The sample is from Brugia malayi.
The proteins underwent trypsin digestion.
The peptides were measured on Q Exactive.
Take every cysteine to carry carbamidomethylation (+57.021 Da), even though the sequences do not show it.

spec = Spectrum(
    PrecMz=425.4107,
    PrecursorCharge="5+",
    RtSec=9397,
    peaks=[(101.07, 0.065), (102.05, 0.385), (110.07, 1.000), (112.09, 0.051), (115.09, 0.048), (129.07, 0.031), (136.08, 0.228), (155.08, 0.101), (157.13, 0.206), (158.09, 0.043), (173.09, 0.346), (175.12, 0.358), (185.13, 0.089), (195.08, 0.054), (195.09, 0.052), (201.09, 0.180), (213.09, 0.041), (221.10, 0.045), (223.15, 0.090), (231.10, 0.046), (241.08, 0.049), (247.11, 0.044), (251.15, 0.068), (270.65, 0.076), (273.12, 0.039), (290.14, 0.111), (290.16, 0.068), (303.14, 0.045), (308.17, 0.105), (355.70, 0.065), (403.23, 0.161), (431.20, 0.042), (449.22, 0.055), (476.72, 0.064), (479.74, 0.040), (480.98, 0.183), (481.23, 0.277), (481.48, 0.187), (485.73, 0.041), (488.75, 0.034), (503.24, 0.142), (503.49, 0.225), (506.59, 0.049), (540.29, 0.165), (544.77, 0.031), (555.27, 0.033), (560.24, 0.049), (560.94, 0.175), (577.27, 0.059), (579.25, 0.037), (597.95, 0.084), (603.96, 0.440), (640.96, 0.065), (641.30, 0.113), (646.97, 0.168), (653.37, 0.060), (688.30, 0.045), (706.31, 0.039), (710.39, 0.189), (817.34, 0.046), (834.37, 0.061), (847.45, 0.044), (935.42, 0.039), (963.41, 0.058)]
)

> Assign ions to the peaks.
* 175.12 = y1 +R
* 290.14 = y2 +D
* 403.23 = y3 +I
* 540.29 = y4 +H
* 270.65 = y4 2+
* 653.37 = y5 +L
* 710.39 = y6 +G
* 355.70 = y6 2+
* 847.45 = y7 +H
* 488.75 = y8 2+ +E
* 506.59 = y12 3+
* 560.94 = y13 3+ +Y
* 603.96 = y14 3+ +E
* 646.97 = y15 3+ +E
* 185.13 = b2 +LA
* 158.09 = y1-NH3
* 273.12 = y2-NH3
* 479.74 = y8-H2O 2+
* 157.13 = a2
* 173.09 = int AE-CO
* 195.09 = int HG
* 201.09 = int AE
* 223.15 = int LH-CO
* 251.15 = int LH
* 308.17 = int HGL
* 431.20 = int EYR-H2O
* 449.22 = int EYR
* 577.27 = int EYRQ
* 101.07 = immonium Q
* 102.05 = immonium E
* 110.07 = immonium H
* 112.09 = immonium R-NH3
* 136.08 = immonium Y

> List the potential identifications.
1) LAEEYRQEQEHGLHIDR [very strong, 99%]